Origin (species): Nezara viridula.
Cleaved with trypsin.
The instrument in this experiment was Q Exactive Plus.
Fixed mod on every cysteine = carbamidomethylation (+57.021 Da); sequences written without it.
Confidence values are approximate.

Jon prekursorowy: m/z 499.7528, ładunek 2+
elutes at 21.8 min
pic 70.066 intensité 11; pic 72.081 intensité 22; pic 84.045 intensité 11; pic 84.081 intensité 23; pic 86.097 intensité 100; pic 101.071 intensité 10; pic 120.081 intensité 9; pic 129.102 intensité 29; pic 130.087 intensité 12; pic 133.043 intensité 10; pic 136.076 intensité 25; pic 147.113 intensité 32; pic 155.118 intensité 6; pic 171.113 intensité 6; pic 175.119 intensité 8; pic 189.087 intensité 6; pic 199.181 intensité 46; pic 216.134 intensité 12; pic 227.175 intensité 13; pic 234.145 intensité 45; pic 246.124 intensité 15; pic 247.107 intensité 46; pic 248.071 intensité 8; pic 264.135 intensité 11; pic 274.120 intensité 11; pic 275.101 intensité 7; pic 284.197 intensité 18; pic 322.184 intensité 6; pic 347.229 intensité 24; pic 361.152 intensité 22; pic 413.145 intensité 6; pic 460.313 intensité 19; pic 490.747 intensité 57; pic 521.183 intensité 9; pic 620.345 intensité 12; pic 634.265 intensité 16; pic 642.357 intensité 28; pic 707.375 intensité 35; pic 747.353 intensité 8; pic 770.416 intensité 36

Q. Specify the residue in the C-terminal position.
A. That is lysine (K).

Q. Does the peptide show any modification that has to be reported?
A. No, there is none to report.

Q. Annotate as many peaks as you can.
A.
84.045 → immonium Q-NH3
84.081 → immonium K-NH3
86.097 → immonium L/I
101.071 → a(1)+
129.102 → y(1)-H2O+
130.087 → y(1)-NH3+
133.043 → immonium C(cam)
136.076 → immonium Y
147.113 → y(1)+
199.181 → internal-LL-CO
216.134 → y(2)-H2O+
227.175 → internal-LL
234.145 → y(2)+
248.071 → internal-SC
264.135 → a(2)+
274.120 → b(2)-H2O+
275.101 → b(2)-NH3+
347.229 → y(3)+
361.152 → b(3)-H2O+
460.313 → y(4)+
490.747 → parent-H2O++
521.183 → b(4)-H2O+
620.345 → y(5)+
634.265 → b(5)-H2O+
707.375 → y(6)+
747.353 → b(6)-H2O+

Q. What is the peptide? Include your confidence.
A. QYSCLLSK (confidence 99%)

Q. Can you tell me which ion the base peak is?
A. At m/z 86.097: immonium L/I, corresponding to the immonium ion of leucine or isoleucine.

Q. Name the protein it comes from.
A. Ig-like domain-containing protein (NEZAVI_LOCUS4854, A0A9P0EFS7), residues 103 to 110.

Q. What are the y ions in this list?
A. y1, y2, y3, y4, y5 and y6.